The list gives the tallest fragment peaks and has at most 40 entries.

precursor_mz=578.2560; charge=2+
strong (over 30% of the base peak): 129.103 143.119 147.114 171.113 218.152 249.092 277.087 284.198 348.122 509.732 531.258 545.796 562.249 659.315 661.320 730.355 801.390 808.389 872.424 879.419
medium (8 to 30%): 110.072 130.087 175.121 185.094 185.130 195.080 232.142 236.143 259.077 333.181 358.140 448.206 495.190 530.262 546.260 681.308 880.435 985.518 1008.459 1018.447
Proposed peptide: M(ox)EAFVNDDAK, confident, 99%
PTMs: oxidation on M1 | Chemical formula: C48H74N12O19S | Monoisotopic mass: 1154.4914 Da | Error: +5.2 ppm | Cleavages seen: 9 of 9 | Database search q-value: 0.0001 | Observed mass: 1154.497 Da | Order taken from the database: none
Ion assignments:
147.11,y1
218.15,y2
333.18,y3
448.21,y4
562.25,y5
661.32,y6
808.39,y7
879.42,y8
1008.46,y9
277.09,b2
348.12,b3
495.19,b4
129.10,y1-H2O
130.09,y1-NH3
259.08,b2-H2O
530.26,b5-CH4SO
249.09,a2
546.26,p-CH4SO++
Probable second peptide in the scan: AVLAAAQSPDGR (2+, m/z 578.31): b2 171.11, y1 175.12, y2 232.14, b3 284.20, y5 531.26, y6 659.32, y7 730.36, y8 801.39, y9 872.42, y10 985.52

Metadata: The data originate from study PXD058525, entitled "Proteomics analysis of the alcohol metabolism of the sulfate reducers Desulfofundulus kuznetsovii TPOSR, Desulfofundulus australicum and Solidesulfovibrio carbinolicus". Conditions of this sample: material: cells; genotype: wild type; treatment: electron donor: methanol; dose: 20 mM; medium: sulfate basal medium with cobalt and vitamin B12; time: mid-exponential phase. The protein sample was treated with trypsin for digestion. Instrument and fragmentation method: Orbitrap Exploris 480, HCD.